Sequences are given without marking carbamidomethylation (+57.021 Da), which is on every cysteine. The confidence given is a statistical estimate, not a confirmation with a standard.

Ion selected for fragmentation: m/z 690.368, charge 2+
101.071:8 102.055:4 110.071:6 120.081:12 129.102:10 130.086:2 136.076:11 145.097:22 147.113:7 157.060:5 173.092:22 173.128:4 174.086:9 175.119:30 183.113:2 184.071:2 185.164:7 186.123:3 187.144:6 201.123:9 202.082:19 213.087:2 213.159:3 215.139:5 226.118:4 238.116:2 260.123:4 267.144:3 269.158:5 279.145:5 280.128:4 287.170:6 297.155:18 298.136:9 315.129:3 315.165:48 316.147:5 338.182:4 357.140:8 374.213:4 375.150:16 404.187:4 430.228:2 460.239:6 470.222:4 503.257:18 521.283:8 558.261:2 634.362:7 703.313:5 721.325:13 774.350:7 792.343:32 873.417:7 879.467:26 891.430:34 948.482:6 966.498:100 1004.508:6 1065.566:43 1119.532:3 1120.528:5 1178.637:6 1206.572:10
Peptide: NSLVSSGTLFQAR (high, 99%)
PTMs: none; Elemental formula: C59H98N18O20; Calculated mass: 1378.7205 Da; Observed mass: 1378.721 Da; Residues whose order the peaks leave open: N1-S2, S6-T8, Q11-A12
Fragment annotation:
101.071,Q immonium
120.081,F immonium
173.128,int SL-CO
174.086,a2
175.119,y1
183.113,int SL-H2O
184.071,b2-H2O
185.164,int LV-CO
187.144,int TL-CO
201.123,int SL
202.082,b2
213.159,int LV
215.139,int TL
287.170,a3
297.155,b3-H2O
298.136,b3-NH3
315.165,b3
374.213,y3
521.283,y4
634.362,y5
879.467,y8
948.482,y9-H2O
966.498,y9
1065.566,y10
1178.637,y11

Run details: Organism of origin: Mytilus edulis. The sample: material: digestive gland mitochondria; extract: phosphoprotein enrichment; treatment: normoxic control. Protease for the digest: trypsin. Instrument used: Q Exactive.